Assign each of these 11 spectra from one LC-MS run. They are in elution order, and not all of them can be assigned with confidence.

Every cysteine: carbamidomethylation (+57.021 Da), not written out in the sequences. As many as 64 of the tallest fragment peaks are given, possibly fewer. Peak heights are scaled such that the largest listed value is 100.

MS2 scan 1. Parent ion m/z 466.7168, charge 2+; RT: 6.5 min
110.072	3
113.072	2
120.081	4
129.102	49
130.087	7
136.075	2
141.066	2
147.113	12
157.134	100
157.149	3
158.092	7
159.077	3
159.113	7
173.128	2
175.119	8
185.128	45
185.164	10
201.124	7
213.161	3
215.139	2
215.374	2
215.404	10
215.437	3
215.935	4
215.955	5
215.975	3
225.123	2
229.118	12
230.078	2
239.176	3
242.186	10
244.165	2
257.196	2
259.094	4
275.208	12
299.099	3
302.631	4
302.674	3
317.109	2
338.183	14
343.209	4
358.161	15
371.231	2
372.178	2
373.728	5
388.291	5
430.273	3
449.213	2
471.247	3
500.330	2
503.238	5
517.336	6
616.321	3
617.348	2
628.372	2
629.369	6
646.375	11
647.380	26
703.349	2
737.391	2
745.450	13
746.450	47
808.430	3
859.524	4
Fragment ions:
* 175.119 = y1
* 158.092 = y1-NH3
* 503.238 = y4
* 343.209 = y3
* 299.099 = b3-H2O
* 616.321 = y5
* 230.078 = b2
* 703.349 = y6
* 317.109 = b3
Proposed peptide: DNSLCPAR, 0.70

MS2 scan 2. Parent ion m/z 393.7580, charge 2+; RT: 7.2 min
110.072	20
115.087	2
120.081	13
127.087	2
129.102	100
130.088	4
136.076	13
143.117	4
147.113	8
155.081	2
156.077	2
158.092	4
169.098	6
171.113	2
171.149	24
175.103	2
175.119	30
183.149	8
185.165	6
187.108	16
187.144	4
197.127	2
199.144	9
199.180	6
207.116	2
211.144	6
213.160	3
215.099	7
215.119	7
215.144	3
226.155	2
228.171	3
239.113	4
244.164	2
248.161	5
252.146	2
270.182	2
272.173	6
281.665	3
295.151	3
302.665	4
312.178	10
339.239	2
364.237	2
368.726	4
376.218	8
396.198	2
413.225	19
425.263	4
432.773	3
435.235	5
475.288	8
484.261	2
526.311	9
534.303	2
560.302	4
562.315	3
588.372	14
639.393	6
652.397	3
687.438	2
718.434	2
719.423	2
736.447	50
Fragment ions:
* 129.102 = y1-H2O
* 171.149 = a2
* 588.372 = y6
* 199.144 = b2
* 147.113 = y1
* 475.288 = y5
* 376.218 = y4
* 248.161 = y2
* 130.088 = y1-NH3
* 687.438 = y7
Proposed peptide: VVIVGATK, 0.95
Chemical formula: C36H67N9O10
Monoisotopic mass: 785.5011 Da
Precursor mass error: +0.5 ppm
Bonds covered: 6 of 7
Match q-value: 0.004
Protein: Dihydrodipicolinate reductase N-terminal domain-containing protein (LOC100820874, I1HAH7)

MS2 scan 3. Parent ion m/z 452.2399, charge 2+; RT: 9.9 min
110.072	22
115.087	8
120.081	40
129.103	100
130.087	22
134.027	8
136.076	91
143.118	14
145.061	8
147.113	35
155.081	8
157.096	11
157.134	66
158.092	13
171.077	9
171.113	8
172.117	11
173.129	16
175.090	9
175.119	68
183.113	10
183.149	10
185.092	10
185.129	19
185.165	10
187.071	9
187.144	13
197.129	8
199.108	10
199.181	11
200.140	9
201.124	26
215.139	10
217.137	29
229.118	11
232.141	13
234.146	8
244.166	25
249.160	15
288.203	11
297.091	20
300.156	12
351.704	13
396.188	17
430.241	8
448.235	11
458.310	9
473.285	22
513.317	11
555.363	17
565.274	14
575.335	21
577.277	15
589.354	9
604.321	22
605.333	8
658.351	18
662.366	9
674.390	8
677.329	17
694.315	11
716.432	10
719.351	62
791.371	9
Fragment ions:
* 175.119 = y1
* 157.134 = a2
* 719.351 = y6
* 604.321 = y5
* 473.285 = y4
* 185.129 = b2
* 158.092 = y1-NH3
* 300.156 = b3
Proposed peptide: ALDMAQVR, 0.60

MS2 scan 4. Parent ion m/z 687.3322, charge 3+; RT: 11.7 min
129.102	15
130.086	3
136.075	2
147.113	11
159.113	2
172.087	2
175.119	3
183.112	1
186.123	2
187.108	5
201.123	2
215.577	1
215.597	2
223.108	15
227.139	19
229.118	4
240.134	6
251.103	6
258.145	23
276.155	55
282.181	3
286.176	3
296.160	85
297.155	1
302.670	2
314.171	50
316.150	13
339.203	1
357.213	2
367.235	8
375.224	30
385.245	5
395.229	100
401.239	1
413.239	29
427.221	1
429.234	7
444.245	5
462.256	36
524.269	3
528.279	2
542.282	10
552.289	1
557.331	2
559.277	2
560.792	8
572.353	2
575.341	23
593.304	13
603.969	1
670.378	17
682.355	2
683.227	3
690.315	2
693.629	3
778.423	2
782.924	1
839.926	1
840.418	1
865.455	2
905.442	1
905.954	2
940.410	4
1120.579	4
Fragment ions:
* 223.108 = a2
* 593.304 = y5
* 560.792 = y11²⁺
* 251.103 = b2
* 1120.579 = y11
* 940.410 = b8
* 175.119 = y1
* 136.075 = Imm-Y
* 865.455 = y8
* 682.355 = y13²⁺
* 778.423 = y7
* 839.926 = y16²⁺
* 905.442 = y17²⁺
* 603.969 = y17³⁺
* 297.155 = y5²⁺
Proposed peptide: SYMDSLKDPGTSGKPYSAR, 0.90
Chemical formula: C88H138N24O31S
Monoisotopic mass: 2058.9681 Da
Precursor mass error: +3.3 ppm
Bonds covered: 8 of 18
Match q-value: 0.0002
Protein: Fructose-1,6-bisphosphatase, chloroplastic (LOC100840857, A0A2K2DTT5)

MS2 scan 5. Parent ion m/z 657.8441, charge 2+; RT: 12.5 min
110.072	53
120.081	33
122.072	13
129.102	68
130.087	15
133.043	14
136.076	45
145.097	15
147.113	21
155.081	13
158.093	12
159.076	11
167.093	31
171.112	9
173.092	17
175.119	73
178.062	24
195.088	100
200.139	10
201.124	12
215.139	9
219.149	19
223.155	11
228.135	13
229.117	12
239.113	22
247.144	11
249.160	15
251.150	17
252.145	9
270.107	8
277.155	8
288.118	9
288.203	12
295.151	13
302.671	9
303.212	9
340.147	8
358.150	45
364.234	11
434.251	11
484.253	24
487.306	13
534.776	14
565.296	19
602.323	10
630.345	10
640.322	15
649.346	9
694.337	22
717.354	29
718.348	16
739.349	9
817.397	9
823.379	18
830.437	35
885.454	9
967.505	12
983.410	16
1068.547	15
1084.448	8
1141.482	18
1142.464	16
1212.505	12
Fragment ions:
* 175.119 = y1
* 110.072 = Imm-H
* 830.437 = y7
* 120.081 = Imm-F
* 717.354 = y6
* 484.253 = y8²⁺
* 219.149 = a2
* 1068.547 = y9
* 534.776 = y9²⁺
* 487.306 = y4
* 158.093 = y1-NH3
* 967.505 = y8
* 288.203 = y2
* 247.144 = b2
* 602.323 = y5
Proposed peptide: FVTHIDDQAIR, 0.99
Chemical formula: C58H91N17O18
Monoisotopic mass: 1313.6728 Da
Precursor mass error: +0.6 ppm
Bonds covered: 8 of 10
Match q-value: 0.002
Protein: Methyltransferase type 11 domain-containing protein (LOC100845800, I1HQW5)

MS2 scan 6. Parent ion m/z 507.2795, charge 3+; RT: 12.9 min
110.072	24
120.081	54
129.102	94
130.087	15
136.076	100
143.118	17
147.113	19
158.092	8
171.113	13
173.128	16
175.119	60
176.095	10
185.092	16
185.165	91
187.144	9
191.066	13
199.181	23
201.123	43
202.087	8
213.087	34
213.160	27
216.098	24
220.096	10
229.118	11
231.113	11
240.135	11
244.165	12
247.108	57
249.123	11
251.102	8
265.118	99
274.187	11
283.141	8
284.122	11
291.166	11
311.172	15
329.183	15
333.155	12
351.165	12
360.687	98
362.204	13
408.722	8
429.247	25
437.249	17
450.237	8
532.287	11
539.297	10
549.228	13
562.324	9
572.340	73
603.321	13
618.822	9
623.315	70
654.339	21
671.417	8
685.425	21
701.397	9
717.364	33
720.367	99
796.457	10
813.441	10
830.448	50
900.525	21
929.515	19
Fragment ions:
* 136.076 = Imm-Y
* 185.165 = a2
* 175.119 = y1
* 830.448 = y7
* 717.364 = y6
* 213.160 = b2
* 216.098 = AGS internal
* 654.339 = y12²⁺
* 929.515 = y8
* 603.321 = y5
* 532.287 = y4
* 618.822 = y11²⁺
* 158.092 = y1-NH3
Proposed peptide: LVAGSYVLNANKDR, 0.99
Chemical formula: C66H110N20O21
Monoisotopic mass: 1518.8154 Da
Precursor mass error: +0.8 ppm
Bonds covered: 8 of 13
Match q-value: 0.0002
Protein: Elongation factor G, chloroplastic (LOC100820968, A0A0Q3E7E5)
Probable second peptide in the scan: ISQLPLASGK (2+), giving y1 147.113, b2 201.123, y3 291.166, b3 329.183, y4 362.204, y6 572.340, y7 685.425

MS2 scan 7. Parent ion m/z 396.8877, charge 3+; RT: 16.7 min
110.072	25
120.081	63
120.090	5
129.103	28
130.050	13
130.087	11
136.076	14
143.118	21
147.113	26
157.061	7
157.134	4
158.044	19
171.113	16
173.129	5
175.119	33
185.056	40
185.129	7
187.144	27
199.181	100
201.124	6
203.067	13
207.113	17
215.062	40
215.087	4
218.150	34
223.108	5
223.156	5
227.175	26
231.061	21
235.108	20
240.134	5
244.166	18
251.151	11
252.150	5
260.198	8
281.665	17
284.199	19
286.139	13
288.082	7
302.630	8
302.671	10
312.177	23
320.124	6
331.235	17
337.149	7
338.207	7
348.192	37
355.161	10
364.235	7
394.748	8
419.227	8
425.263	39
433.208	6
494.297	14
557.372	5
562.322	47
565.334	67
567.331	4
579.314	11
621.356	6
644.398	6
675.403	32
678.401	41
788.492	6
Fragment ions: -
Proposed peptide: no confident match

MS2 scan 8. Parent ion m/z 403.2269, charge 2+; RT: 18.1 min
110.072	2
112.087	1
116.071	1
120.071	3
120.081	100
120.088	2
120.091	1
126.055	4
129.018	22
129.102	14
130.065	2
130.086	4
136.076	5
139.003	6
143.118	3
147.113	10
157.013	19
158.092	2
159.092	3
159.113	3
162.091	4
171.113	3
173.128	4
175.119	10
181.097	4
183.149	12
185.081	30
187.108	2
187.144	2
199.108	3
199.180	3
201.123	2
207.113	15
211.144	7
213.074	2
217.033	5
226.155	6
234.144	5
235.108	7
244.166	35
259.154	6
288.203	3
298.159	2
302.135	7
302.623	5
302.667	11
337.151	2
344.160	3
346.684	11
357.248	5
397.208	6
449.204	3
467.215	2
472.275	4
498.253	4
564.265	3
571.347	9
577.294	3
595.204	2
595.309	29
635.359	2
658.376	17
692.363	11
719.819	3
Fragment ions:
* 120.081 = Imm-F
* 244.166 = y2
* 658.376 = y6
* 207.113 = a2
* 129.102 = y1-H2O
* 183.149 = LP-CO internal
* 147.113 = y1
* 571.347 = y5
* 235.108 = b2
* 211.144 = LP internal
* 302.135 = SVD internal
* 226.155 = y2-H2O
* 357.248 = y3
* 130.086 = y1-NH3
* 472.275 = y4
* 449.204 = b4
* 159.113 = SV-CO internal
* 187.108 = SV internal
Proposed peptide: FSVDLPK, 0.95
Chemical formula: C38H60N8O11
Monoisotopic mass: 804.4382 Da
Precursor mass error: +1.4 ppm
Bonds covered: 6 of 6
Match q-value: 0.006

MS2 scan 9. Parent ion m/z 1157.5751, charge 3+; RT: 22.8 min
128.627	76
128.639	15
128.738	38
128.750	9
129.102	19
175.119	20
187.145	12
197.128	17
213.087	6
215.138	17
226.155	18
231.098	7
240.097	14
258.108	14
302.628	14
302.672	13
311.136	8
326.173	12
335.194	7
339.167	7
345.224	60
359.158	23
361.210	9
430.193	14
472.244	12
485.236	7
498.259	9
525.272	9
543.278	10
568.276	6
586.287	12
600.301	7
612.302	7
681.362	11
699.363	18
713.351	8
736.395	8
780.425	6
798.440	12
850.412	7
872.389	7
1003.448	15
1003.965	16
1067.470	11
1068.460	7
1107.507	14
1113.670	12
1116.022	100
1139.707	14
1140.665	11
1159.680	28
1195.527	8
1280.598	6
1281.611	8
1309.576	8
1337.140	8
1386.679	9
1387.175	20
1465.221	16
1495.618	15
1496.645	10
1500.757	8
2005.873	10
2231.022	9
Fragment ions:
* 1116.022 = y20²⁺
* 359.158 = TEQ internal
* 1387.175 = y25²⁺+i
* 129.102 = y1-H2O
* 699.363 = b7
* 226.155 = PK internal
* 197.128 = b2-H2O
* 215.138 = b2
* 1003.448 = y18²⁺
* 1495.618 = y13
* 1107.507 = y20-NH3²⁺
* 430.193 = TEQA internal
* 258.108 = EQ internal
* 240.097 = EQ-H2O internal
* 798.440 = b8
* 187.145 = a2
* 326.173 = b3-H2O
* 472.244 = b4
* 1067.470 = y9
* 681.362 = b7-H2O
* 543.278 = b5
* 2005.873 = y18
* 2231.022 = y20
* 1386.679 = y25²⁺
* 525.272 = b5-H2O
* 498.259 = y4
* 1195.527 = y11
* 1337.140 = y24²⁺
* 713.351 = y6
* 1309.576 = y12
* 600.301 = b6
* 335.194 = y3
* 850.412 = y7
* 231.098 = TE internal
* 612.302 = y5
* 780.425 = b8-H2O
* 1280.598 = y23²⁺
* 213.087 = DP internal
Proposed peptide: ITEQAGVVLTLDPKPIQGDWNGAGCHTNYSTK, 0.99
Chemical formula: C151H236N42O50S
Monoisotopic mass: 3469.6936 Da
Precursor mass error: +2.8 ppm
Bonds covered: 18 of 31
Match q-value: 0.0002
Protein: Glutamine synthetase (LOC100842712, I1J2T4)

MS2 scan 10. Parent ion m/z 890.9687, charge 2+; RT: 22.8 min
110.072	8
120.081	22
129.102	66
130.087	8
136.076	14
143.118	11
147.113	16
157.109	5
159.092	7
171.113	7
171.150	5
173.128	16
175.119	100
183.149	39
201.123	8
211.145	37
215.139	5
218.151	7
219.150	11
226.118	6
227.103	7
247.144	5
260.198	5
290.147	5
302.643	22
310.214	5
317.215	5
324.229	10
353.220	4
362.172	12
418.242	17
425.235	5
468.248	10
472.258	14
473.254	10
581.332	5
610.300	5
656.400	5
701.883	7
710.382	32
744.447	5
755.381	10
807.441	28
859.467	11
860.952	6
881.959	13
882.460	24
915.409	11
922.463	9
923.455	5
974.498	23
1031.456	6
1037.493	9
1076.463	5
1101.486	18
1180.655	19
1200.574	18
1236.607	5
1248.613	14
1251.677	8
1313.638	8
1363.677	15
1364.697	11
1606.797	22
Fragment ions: -
Proposed peptide: unknown

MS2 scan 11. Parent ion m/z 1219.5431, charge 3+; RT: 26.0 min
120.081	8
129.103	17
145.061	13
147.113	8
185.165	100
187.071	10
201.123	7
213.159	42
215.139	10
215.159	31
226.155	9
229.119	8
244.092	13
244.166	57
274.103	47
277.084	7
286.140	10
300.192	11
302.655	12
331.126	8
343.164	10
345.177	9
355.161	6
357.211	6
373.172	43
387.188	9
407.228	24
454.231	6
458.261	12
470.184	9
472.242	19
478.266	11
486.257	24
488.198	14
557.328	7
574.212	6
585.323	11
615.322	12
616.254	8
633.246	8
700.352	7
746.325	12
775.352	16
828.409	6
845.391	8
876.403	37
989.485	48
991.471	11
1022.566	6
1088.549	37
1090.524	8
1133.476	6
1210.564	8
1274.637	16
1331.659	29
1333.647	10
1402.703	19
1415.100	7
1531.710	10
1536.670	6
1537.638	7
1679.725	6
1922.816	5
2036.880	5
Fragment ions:
* 185.165 = a2
* 244.166 = y2
* 989.485 = y8
* 274.103 = SGE internal
* 373.172 = SGEV internal
* 213.159 = b2
* 1088.549 = y9
* 876.403 = y7
* 1331.659 = y11
* 407.228 = y3
* 486.257 = b5
* 1402.703 = y12
* 129.103 = y1-H2O
* 775.352 = y6
* 1274.637 = y10
* 244.092 = DQ internal
* 145.061 = SG internal
* 458.261 = a5
* 615.322 = y5
* 585.323 = b6
* 478.266 = y4
* 300.192 = b3
* 187.071 = GE internal
* 215.139 = LT internal
* 286.140 = GEV internal
* 470.184 = TCHA internal
* 226.155 = y2-H2O
* 387.188 = ISGE internal
* 229.119 = EV internal
* 120.081 = Imm-F
* 147.113 = y1
* 331.126 = DQS internal
* 201.123 = IS internal
* 557.328 = a6
* 700.352 = b7
* 277.084 = M(+15.99)E internal
* 1415.100 = y24²⁺
* 828.409 = b8
* 357.211 = b4
* 2036.880 = y17
Proposed peptide: VISGEVDQSDQSFLDDDQM(+15.99)EAGWVLTCHAYPK, 0.99
Chemical formula: C157H234N40O57S2
Monoisotopic mass: 3655.6083 Da
Precursor mass error: -0.2 ppm
Bonds covered: 20 of 31
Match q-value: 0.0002
Protein: Ferredoxin (LOC100826777, I1I0B2)

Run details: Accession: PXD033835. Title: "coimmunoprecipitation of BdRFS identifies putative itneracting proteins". This sample is of Brachypodium distachyon origin. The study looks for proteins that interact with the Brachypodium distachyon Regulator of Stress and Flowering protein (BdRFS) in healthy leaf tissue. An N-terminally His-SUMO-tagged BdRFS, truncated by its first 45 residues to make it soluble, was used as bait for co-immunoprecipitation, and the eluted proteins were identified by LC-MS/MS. Conditions of this sample: material: leaf; health: healthy; extract: co-immunoprecipitation eluate, in-gel trypsin digest. Cleavage enzyme: trypsin. Run on Q Exactive HF, fragmented with HCD.